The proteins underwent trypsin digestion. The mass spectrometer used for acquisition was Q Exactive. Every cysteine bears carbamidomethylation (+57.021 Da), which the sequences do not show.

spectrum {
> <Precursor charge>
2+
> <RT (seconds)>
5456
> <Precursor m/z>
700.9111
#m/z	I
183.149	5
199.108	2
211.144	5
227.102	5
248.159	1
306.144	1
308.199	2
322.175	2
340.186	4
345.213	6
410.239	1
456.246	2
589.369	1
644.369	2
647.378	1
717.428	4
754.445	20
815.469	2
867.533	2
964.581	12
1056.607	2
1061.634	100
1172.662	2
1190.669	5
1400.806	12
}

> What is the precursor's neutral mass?
Computed: 1399.808 Da. Method: (m/z − 1.00728) × 2.

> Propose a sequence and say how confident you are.
LPEPPLPAIQPTK
How sure: almost certain, 99%

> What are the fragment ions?
1061.634,y10
754.445,y7
1400.806,parent
964.581,y9
345.213,y3
1190.669,y11
183.149,a2
211.144,b2
227.102,internal PE
340.186,b3
308.199,internal PPL
1056.607,b10
199.108,internal PT
456.246,y4-NH3
1172.662,y11-H2O
644.369,y12^2
815.469,b8
322.175,b3-H2O
867.533,y8
647.378,b6
589.369,internal PPLPAI
410.239,internal PAIQ
248.159,y2

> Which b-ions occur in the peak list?
b2, b3, b6, b8 and b10.

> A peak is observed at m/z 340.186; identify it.
Assignment for m/z 340.186: b3, i.e. the first 3 residues (LPE), charge 1+.

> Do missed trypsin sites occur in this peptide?
No, none.

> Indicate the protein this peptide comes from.
Cordon-bleu protein-like 1b isoform X1 (cobll1b, A0A6P6Q0G9, Carassius auratus), residues 645 to 657.